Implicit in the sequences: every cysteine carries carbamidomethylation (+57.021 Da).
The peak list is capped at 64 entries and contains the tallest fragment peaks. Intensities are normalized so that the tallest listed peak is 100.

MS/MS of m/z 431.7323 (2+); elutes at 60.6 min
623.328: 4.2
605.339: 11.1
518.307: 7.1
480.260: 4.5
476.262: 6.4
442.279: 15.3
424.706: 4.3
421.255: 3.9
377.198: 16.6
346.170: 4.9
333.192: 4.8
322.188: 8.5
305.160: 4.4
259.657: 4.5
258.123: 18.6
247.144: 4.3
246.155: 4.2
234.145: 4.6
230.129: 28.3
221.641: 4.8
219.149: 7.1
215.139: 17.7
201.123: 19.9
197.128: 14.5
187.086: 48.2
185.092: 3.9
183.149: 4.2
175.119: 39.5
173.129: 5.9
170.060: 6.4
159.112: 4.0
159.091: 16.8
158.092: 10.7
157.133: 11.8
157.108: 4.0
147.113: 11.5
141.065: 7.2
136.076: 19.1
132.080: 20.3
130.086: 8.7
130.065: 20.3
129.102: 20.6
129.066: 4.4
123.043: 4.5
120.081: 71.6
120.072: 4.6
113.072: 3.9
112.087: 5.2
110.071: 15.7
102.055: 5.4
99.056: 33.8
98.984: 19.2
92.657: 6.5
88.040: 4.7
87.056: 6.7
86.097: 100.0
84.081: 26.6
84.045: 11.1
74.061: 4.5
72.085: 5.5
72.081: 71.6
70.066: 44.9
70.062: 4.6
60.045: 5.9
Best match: AWSPVFR - 98%
Mods: none; Formula: C42H59N11O9; Calculated mass: 861.4497 Da; Intensity explained: 38%; Source protein: Translation initiation factor eIF2B subunit epsilon (EIF2B5, Q13144); Residues: 627-633; Species: Homo sapiens; Observed mass: 861.450 Da
Peak identities:
ion	m/z
imm(S)	60.045
imm(P)	70.066
imm(V)	72.081
imm(R-NH3)	112.087
imm(F)	120.081
y1-H2O	157.108
y1-NH3	158.092
imm(W)	159.091
y1	175.119
a2	230.129
b2	258.123
y4^2	259.657
y2-NH3	305.160
y2	322.188
y3	421.255
y4	518.307
y5	605.339

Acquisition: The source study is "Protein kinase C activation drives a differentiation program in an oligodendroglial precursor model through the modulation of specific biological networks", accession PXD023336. The sample comes from Homo sapiens. Experimental condition: strain: MO3.13 oligodendroglial cell line; material: cells; treatment: untreated control; medium: DMEM high glucose with 10% FBS. Proteolysis was carried out with trypsin. Tandem mass spectra were obtained on Q Exactive by means of HCD fragmentation.